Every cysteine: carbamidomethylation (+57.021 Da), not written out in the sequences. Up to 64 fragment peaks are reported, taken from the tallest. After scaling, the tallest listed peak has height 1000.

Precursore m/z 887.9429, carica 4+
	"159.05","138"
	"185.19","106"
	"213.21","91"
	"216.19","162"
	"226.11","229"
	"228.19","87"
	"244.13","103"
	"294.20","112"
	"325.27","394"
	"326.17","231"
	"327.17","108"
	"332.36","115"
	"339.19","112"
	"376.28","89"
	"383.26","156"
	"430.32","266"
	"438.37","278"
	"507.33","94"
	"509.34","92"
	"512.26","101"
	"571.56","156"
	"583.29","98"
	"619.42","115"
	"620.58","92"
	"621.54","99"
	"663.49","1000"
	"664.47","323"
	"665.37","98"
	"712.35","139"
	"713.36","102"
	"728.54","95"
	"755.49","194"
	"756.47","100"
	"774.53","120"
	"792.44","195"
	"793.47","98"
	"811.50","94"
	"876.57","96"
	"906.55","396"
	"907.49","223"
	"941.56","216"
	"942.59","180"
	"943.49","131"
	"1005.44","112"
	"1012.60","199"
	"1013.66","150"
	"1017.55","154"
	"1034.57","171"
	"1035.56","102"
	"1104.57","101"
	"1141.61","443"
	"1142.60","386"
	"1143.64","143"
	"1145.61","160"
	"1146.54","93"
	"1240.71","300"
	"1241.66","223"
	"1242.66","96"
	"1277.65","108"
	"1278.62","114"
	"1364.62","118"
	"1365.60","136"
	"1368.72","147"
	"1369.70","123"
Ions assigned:
| m/z | ion |
|---|---|
| 159.05 | imm W |
| 325.27 | y3 |
| 332.36 | y6(2+) |
| 430.32 | b4 |
| 438.37 | y4 |
| 509.34 | b5-18 |
| 571.56 | b10(2+) |
| 663.49 | y6 |
| 664.47 | y6 isotope |
| 728.54 | b13(2+) |
| 755.49 | b7 |
| 756.47 | b7 isotope |
| 774.53 | y7-18 |
| 792.44 | y7 or b14(2+) |
| 876.57 | b16-18(2+) |
| 906.55 | y8 |
| 907.49 | y8 isotope |
| 941.56 | b8 |
| 1012.60 | b9 |
| 1013.66 | b9 isotope |
| 1017.55 | y9-17 |
| 1034.57 | y9 |
| 1035.56 | y9 isotope |
| 1141.61 | b10 |
| 1142.60 | b10 isotope |
| 1145.61 | y10-17 |
| 1146.54 | y10-17 isotope |
| 1240.71 | b11 |
| 1241.66 | b11 isotope |
| 1277.65 | y11 |
| 1364.62 | y12 |
| 1368.72 | b12 |
| 1369.70 | b12 isotope |
First choice: K[+8.0142]PPVPLDWAEVQSQGEETNASDQQNEPQLGLK[+8.0142] (confident)
Mods: a heavy SILAC label on K1 and a heavy SILAC label on K32
Elemental formula: C140[13C]12H238N38[15N]4O55
Mass error: +0.7 ppm
Intensity explained: 66%
Measured neutral mass: 3547.742 Da

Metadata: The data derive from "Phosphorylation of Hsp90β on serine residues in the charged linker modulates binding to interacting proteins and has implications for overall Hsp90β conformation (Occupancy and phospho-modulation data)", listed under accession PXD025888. The sample originates from Homo sapiens. The experiment used Orbitrap Fusion as its mass spectrometer. MS2 resolution: low (0.5 m/z tolerance).